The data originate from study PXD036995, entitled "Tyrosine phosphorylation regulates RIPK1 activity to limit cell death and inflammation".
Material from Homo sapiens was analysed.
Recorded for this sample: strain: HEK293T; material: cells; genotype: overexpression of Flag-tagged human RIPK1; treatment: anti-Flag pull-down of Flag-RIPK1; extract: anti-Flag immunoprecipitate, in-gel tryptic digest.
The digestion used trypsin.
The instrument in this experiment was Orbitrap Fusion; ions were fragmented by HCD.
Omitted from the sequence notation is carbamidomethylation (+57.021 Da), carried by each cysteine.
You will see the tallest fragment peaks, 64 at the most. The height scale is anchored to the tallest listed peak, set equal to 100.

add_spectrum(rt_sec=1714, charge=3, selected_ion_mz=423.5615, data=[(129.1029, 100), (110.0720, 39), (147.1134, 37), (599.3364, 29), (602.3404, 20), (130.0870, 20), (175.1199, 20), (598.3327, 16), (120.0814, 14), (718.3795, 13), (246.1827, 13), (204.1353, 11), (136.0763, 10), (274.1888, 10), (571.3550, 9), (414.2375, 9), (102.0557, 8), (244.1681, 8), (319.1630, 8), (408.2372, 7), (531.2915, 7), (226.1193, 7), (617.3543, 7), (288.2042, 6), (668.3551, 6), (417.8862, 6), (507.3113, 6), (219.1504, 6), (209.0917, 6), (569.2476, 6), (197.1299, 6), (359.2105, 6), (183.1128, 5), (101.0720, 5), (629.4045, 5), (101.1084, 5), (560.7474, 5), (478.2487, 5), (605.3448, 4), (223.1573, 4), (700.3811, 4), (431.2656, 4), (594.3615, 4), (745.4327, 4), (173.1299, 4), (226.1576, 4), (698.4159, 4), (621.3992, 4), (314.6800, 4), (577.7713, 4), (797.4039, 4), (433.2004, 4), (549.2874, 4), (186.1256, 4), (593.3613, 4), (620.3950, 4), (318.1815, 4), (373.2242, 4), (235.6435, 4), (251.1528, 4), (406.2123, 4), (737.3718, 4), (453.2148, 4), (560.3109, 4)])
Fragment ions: 101.11 = a1, 102.06 = immonium E, 120.08 = immonium F, 129.10 = b2^2, 130.09 = y1-NH3, 147.11 = y1, 186.13 = y2-H2O, 204.14 = y2, 318.18 = y3, 414.24 = y4-NH3, 417.89 = prec-NH3^3, 431.27 = y4, 560.31 = y5, 700.38 = y7-H2O, 718.38 = y7
Interpretation: KKFM[Oxidation]GTELNGK (99%)
Elemental formula: C55H93N15O17S | Calculated monoisotopic mass: 1267.6595 Da | Precursor mass error: +2.5 ppm | Explained intensity: 40% | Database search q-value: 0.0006 | Organism: Homo sapiens | Neutral mass: 1267.663 Da